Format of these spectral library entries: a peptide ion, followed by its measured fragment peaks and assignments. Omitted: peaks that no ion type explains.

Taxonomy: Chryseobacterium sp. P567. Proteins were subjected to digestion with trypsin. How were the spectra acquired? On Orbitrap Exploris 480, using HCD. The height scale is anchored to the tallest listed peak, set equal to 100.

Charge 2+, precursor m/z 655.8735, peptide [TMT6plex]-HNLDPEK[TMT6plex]
944.519 8 [y6]
935.483 9 [b6]
717.397 6 [y4]
709.382 40 [b4]
602.370 56 [y3]
594.352 6 [b3]
481.272 9 [b2]
464.247 7 [b2-NH3]
376.276 31 [y1]
367.229 11 [b1]
230.170 100 [whole tag]
P(correct): 90%